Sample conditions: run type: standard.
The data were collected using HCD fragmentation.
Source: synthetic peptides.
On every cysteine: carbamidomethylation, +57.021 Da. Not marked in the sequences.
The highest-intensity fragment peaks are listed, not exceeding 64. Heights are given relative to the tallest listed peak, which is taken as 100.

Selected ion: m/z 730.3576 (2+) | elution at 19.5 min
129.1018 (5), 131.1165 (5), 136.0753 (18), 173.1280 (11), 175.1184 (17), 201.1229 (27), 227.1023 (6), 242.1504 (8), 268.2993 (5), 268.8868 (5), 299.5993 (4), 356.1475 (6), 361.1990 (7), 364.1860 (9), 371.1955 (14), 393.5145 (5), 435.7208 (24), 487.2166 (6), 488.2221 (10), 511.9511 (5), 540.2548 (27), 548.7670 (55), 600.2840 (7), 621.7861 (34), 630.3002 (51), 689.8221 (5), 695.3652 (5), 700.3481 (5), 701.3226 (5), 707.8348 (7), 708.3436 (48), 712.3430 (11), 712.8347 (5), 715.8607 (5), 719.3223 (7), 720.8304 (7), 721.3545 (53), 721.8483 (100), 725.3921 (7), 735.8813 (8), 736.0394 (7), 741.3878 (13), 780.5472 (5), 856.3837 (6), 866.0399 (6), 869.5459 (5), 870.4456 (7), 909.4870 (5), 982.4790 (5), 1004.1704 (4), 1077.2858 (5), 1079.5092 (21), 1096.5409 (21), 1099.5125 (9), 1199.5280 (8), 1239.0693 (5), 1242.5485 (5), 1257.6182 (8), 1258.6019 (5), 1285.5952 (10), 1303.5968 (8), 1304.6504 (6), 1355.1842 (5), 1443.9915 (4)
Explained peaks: y1 = 175.1184 | y2 = 361.1990 | y5 = 741.3878 | y5++ = 371.1955 | y6++ = 435.7208 | y8 = 1096.5409 | y8++ = 548.7670 | y9++ = 630.3002 | b2 = 201.1229 | b3 = 364.1860 | b6 = 719.3223 | b7 = 856.3837 | b9 = 1099.5125 | b10 = 1285.5952 | y8-NH3 = 1079.5092 | y8-NH3++ = 540.2548 | y9-NH3 = 1242.5485 | y9-NH3++ = 621.7861 | b6-H2O = 701.3226 | a2 = 173.1280 | parent-H2O++ = 721.3545 | parent-NH3++ = 721.8483 | internal-PE = 227.1023 | internal-PEE = 356.1475 | immonium Y = 136.0753
Match: TVYPEEHSRWR (99%)
Mods: none
Calculated monoisotopic mass: 1458.7004 Da
Mass error: +0.2 ppm